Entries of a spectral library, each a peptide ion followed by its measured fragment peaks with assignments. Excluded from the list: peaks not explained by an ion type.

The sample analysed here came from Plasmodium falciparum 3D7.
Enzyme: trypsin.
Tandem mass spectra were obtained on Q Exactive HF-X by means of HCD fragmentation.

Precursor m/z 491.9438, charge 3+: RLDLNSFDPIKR
120.081 (100%) <imm. F>,
303.211 (10%) <y2>,
385.215 (21%) <b3>,
513.351 (61%) <y4>,
612.336 (23%) <b5>,
628.370 (21%) <y5>,
699.379 (25%) <b6>,
961.456 (9%) <b8>
Confidence: 99%

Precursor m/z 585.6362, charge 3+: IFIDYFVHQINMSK
136.076 (38%) <imm. Y>,
233.166 (100%) <a2>,
234.145 (17%) <y2>,
261.161 (26%) <b2>,
365.189 (10%) <y3>,
376.185 (12%) <int(FID)>,
392.181 (15%) <int(IDY)>,
426.166 (13%) <int(DYF)>,
479.230 (14%) <y4>,
592.311 (12%) <y5>,
634.322 (6%) <b5-H2O>,
691.329 (8%) <y11 2+>,
720.372 (15%) <y6>,
747.870 (7%) <y12 2+>,
857.431 (45%) <y7>,
956.493 (15%) <y8>,
1103.558 (14%) <y9>
Confidence: 99%

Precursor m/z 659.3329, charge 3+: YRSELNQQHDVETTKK
136.076 (14%) <imm. Y>,
147.113 (100%) <y1>,
230.151 (35%) <y4-H2O 2+>,
253.094 (19%) <int(HD)>,
257.197 (14%) <y2-H2O>,
275.209 (35%) <y2>,
303.147 (23%) <b2-NH3>,
320.172 (13%) <b2>,
376.257 (12%) <y3>,
382.190 (11%) <b6 2+>,
446.222 (14%) <b7 2+>,
477.304 (31%) <y4>,
479.254 (35%) <y8 2+>,
534.775 (10%) <y9-NH3 2+>,
536.246 (32%) <b4>,
578.781 (19%) <b9 2+>,
636.293 (96%) <b10 2+>,
705.416 (38%) <y6>,
750.350 (62%) <b12 2+>,
763.374 (73%) <b6>,
791.867 (38%) <b13-H2O 2+>,
820.443 (77%) <y7>,
891.435 (58%) <b7>,
915.450 (33%) <b15 2+>,
957.502 (71%) <y8>,
991.498 (28%) <a8>,
1019.492 (94%) <b8>,
1068.544 (8%) <y9-NH3>,
1085.562 (9%) <y9>,
1156.559 (8%) <b9>,
1271.576 (14%) <b10>
Confidence: 99%

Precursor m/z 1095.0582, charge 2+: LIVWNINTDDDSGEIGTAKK
159.092 (35%) <imm. W>,
199.181 (41%) <a2>,
200.139 (14%) <int(AK)>,
227.176 (100%) <b2>,
275.210 (12%) <y2>,
286.155 (16%) <int(VW)>,
301.131 (31%) <int(WN)>,
326.245 (43%) <b3>,
346.245 (11%) <y3>,
400.198 (35%) <int(VWN)>,
414.212 (14%) <int(WNI)>,
447.295 (10%) <y4>,
504.315 (35%) <y5>,
512.324 (16%) <b4>,
609.340 (14%) <b5-NH3>,
617.395 (21%) <y6>,
626.367 (24%) <b5>,
722.424 (12%) <b6-NH3>,
739.453 (19%) <b6>,
803.463 (7%) <y8>,
890.494 (28%) <y9>,
923.922 (8%) <y17-NH3 2+>,
932.435 (15%) <y17 2+>,
932.941 (22%) <y17 2+ M+1>,
981.967 (12%) <y18 2+>,
1005.520 (20%) <y10>,
1120.553 (17%) <y11>,
1235.576 (25%) <y12>,
1336.633 (26%) <y13>,
1432.645 (12%) <y14-H2O>,
1433.655 (22%) <y14-NH3>,
1450.671 (82%) <y14>,
1563.748 (37%) <y15>,
1660.768 (17%) <y16-NH3>,
1677.792 (40%) <y16>,
1863.896 (22%) <y17>,
1962.915 (7%) <y18>
Confidence: 99%

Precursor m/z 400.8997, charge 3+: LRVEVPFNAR
86.097 (28%) <imm. L/I>,
120.081 (18%) <imm. F>,
175.119 (23%) <y1>,
253.166 (11%) <b2-NH3>,
270.193 (9%) <b2>,
302.664 (25%) <y5 2+>,
360.200 (39%) <y3>,
369.263 (8%) <b3>,
470.310 (22%) <a4>,
498.305 (100%) <b4>,
507.268 (49%) <y4>,
569.380 (15%) <a5>,
597.373 (41%) <b5>,
604.321 (58%) <y5>
Confidence: 99%